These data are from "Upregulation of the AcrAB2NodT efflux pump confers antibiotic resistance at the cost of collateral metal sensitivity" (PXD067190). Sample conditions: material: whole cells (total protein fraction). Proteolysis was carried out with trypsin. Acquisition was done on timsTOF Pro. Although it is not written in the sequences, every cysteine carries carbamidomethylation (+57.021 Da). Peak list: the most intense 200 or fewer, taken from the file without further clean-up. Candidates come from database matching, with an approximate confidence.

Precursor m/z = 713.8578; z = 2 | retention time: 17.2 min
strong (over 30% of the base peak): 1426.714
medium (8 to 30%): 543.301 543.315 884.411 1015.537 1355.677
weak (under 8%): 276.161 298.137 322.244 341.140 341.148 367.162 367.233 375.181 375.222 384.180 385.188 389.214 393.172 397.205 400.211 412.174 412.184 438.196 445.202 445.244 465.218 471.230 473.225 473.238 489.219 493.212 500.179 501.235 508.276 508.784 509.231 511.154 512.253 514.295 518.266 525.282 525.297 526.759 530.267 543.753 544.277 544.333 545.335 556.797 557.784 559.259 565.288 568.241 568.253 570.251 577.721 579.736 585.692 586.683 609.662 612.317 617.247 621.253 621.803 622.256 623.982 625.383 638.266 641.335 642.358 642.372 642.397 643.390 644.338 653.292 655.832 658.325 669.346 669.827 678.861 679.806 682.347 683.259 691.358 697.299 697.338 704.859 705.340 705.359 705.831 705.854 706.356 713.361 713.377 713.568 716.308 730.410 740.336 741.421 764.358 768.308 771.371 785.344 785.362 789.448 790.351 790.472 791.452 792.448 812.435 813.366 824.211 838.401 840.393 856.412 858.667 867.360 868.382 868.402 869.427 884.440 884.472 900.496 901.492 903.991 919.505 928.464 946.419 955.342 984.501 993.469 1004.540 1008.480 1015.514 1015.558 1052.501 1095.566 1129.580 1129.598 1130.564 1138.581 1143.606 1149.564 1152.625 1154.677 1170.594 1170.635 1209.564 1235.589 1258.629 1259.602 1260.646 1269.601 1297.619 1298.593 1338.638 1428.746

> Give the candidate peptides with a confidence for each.
APENPEFVPAVEK, 99%

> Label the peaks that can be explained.
b3 298.137, VPAV internal 367.233, y3 375.222, PAVE internal 397.205, b4 412.184, PENP internal 438.196, PEFV internal 473.238, y9++ 508.276, b5 509.231, y5-H2O 525.297, y5 543.315, y10++ 565.288, b6-NH3 621.253, b6 638.266, y6 642.372, y12-H2O++ 669.346, y12-NH3++ 669.827, p-H2O++ 704.859, p-NH3++ 705.340, p-H2O++ iso1 705.359, b7-NH3 768.308, b7 785.344, y7 789.448, a8 856.412, b8 884.411, y8-H2O 900.496, y8-H2O iso1 901.492, y9 1015.537, b10 1052.501, y10 1129.580, y11 1258.629, y12-NH3 1338.638, y12 1355.677, p 1426.714

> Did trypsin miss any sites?
No.